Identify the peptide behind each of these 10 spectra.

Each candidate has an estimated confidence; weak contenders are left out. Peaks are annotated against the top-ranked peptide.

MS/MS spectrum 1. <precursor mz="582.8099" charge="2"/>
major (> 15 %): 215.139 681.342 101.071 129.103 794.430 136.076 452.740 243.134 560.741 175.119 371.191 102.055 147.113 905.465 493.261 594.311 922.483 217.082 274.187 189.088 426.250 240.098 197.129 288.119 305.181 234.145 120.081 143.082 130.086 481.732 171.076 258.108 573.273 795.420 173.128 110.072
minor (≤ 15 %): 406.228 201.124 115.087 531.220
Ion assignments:
147.113	y1
234.145	y2
305.181	y3
406.228	y4
493.261	y5
594.311	y6
681.342	y7
794.430	y8
922.483	y9
243.134	b2
371.191	b3
129.103	y1-18
130.086	y1-17
905.465	y9-17
452.740	y9-18^2
215.139	a2
171.076	int. ST-18
173.128	int. LS-28
189.088	int. ST
201.124	int. LS
240.098	int. EQ-18
258.108	int. EQ
101.071	imm(Q)
102.055	imm(E)
First choice: LEQLSTSTASK (very strong, 99%)
PTMs: none | Explained intensity: 70% | Backbone bonds with an ion: 9 of 10 | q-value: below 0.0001

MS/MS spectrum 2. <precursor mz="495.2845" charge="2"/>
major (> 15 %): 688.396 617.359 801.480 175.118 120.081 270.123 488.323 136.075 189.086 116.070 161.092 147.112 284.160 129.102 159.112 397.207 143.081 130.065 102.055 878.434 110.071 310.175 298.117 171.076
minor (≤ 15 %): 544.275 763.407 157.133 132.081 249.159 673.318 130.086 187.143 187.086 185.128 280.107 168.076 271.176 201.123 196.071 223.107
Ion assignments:
175.118	y1
617.359	y5
688.396	y6
801.480	y7
189.086	b2
271.176	y2-17
171.076	b2-18
284.160	b3-18
161.092	a2
157.133	int. LA-28
185.128	int. LA
201.123	int. SL
102.055	imm(E)
First choice: STLAESLLR (very strong, 99%)
PTMs: none | Explained intensity: 44% | Backbone bonds with an ion: 4 of 8 | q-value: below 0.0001

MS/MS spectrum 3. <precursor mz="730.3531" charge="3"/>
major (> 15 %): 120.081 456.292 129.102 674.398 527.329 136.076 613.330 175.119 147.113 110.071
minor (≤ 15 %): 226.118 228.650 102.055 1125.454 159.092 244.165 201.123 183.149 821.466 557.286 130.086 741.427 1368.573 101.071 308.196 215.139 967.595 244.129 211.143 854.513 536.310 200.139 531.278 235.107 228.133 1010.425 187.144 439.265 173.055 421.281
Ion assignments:
175.119	y1
456.292	y4
228.650	y4^2
527.329	y5
674.398	y6
821.466	y7
244.129	b2
1368.573	b12
439.265	y4-17
226.118	b2-18
183.149	int. PI-28
211.143	int. PI
308.196	int. PPI
421.281	int. PPII
536.310	int. PPIID
102.055	imm(E)
120.081	imm(F)
First choice: DKPPIIDDDEDDFFAPIAR (strong, 90%)
PTMs: none | Explained intensity: 56% | Backbone bonds with an ion: 6 of 18 | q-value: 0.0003

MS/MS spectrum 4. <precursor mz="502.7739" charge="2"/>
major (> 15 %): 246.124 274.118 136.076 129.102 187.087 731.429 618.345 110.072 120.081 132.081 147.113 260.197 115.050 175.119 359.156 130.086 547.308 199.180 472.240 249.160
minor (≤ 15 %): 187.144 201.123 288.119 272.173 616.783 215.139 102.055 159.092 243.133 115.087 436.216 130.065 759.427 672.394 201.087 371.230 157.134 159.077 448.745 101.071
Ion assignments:
147.113	y1
260.197	y2
547.308	y5
618.345	y6
731.429	y7
274.118	b2
129.102	y1-18
130.086	y1-17
371.230	y3-18
246.124	a2
288.119	int. SAE
359.156	int. ASAE
102.055	imm(E)
159.092	imm(W)
First choice: SWIASAEIK (very strong, 99%)
PTMs: none | Explained intensity: 50% | Backbone bonds with an ion: 5 of 8 | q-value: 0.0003

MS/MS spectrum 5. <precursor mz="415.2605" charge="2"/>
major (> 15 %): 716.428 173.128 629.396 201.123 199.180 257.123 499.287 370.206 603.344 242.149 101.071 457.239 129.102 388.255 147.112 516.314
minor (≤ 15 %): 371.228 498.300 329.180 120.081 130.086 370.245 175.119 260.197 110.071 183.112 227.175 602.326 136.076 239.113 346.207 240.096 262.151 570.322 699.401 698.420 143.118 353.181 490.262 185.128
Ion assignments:
147.112	y1
260.197	y2
388.255	y3
516.314	y4
629.396	y5
716.428	y6
201.123	b2
570.322	b5
129.102	y1-18
130.086	y1-17
370.245	y3-18
371.228	y3-17
498.300	y4-18
499.287	y4-17
698.420	y6-18
699.401	y6-17
183.112	b2-18
173.128	a2
242.149	int. LQ
257.123	int. QQ
329.180	int. SLQ
370.206	int. LQQ
457.239	int. SLQQ
101.071	imm(Q)
First choice: ISLQQLK (very strong, 99%)
PTMs: none | Explained intensity: 76% | Backbone bonds with an ion: 6 of 6 | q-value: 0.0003

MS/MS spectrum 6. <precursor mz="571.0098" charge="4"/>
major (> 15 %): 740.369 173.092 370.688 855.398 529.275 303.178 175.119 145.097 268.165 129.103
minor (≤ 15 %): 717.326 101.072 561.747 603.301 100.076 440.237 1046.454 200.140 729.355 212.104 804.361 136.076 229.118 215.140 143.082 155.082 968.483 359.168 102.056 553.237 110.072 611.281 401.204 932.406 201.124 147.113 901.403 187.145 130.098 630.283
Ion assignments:
175.119	y1
303.178	y2
440.237	y3
603.301	y4
561.747	y10^2
359.168	b3
630.283	b6
717.326	b7
932.406	b9
1046.454	b10
553.237	y10-17^2
101.072	imm(Q)
110.072	imm(H)
136.076	imm(Y)
First choice: SDRPSSSSQNIGSSSSNYHQR (very strong, 99%)
PTMs: none | Explained intensity: 28% | Backbone bonds with an ion: 10 of 20 | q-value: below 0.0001

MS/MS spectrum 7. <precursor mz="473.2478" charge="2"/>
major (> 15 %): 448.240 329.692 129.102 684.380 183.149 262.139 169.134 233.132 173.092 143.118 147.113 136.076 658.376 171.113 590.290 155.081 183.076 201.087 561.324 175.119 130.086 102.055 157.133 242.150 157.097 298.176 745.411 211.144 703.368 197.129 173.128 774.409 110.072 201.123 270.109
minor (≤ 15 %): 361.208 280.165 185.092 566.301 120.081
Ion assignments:
147.113	y1
262.139	y2
361.208	y3
448.240	y4
561.324	y5
658.376	y6
329.692	y6^2
745.411	y7
201.087	b2
129.102	y1-18
130.086	y1-17
183.076	b2-18
270.109	b3-18
102.055	a1
173.092	a2
157.097	int. SP-28
173.128	int. IS-28
183.149	int. PI-28
185.092	int. SP
201.123	int. IS
211.144	int. PI
280.165	int. SPI-18
298.176	int. SPI
First choice: EASPISVDK (very strong, 99%)
PTMs: none | Explained intensity: 59% | Backbone bonds with an ion: 7 of 8 | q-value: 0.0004

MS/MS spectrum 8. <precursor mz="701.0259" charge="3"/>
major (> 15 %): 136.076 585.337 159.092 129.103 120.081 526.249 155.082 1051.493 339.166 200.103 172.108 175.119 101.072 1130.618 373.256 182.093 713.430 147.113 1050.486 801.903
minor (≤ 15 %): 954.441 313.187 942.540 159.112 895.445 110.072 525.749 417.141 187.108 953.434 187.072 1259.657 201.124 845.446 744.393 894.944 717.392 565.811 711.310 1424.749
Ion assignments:
175.119	y1
373.256	y3
585.337	y5
713.430	y6
942.540	y8
1130.618	y10
565.811	y10^2
1259.657	y11
744.393	y13^2
801.903	y14^2
894.944	y15^2
200.103	b2
313.187	b3
182.093	b2-18
711.310	b6-18
953.434	b8-18
101.072	a1
172.108	a2
417.141	int. WDD
159.092	imm(W)
895.445	y15^2 iso1
954.441	b8-18 iso1
First choice: QAIWDDIESTTQKPDVVR (very strong, 99%)
PTMs: none | Explained intensity: 50% | Backbone bonds with an ion: 11 of 17 | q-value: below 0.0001

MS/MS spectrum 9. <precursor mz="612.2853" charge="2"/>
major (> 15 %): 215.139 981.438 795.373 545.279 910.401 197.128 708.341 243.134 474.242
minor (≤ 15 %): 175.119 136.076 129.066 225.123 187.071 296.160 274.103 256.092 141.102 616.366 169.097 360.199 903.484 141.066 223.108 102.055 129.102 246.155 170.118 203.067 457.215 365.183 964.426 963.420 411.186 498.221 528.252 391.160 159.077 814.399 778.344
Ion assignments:
175.119	y1
246.155	y2
360.199	y3
474.242	y4
545.279	y5
708.341	y6
795.373	y7
910.401	y8
981.438	y9
243.134	b2
457.215	y4-17
528.252	y5-17
778.344	y7-17
963.420	y9-18
225.123	b2-18
296.160	b3-18
411.186	b4-18
498.221	b5-18
102.055	a1
215.139	a2
159.077	int. AD-28
187.071	int. AD
203.067	int. DS
256.092	int. ADS-18
274.103	int. ADS
136.076	imm(Y)
964.426	y9-18 iso1
First choice: EIADSYANNAR (very strong, 99%)
PTMs: none | Explained intensity: 82% | Backbone bonds with an ion: 9 of 10 | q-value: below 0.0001

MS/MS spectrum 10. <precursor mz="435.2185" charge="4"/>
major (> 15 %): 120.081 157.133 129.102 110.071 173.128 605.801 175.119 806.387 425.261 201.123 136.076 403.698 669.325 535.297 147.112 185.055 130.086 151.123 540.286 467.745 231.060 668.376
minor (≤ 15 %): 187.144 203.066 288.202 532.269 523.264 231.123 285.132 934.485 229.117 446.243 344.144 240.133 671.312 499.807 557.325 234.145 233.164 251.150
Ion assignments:
175.119	y1
288.202	y2
425.261	y3
540.286	y4
669.325	y5
806.387	y6
403.698	y6^2
934.485	y7
467.745	y7^2
532.269	y8^2
605.801	y9^2
523.264	y4-17
157.133	a2
201.123	int. ID-28
203.066	int. DD-28
229.117	int. ID
231.060	int. DD
251.150	int. HI
344.144	int. IDD
110.071	imm(H)
120.081	imm(F)
First choice: AIDDIFEKHEDHIR (very strong, 99%)
PTMs: none | Explained intensity: 62% | Backbone bonds with an ion: 9 of 13 | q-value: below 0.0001

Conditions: The biological source of the sample is Drosophila melanogaster. Protease used: trypsin. Measured on Q Exactive (HCD).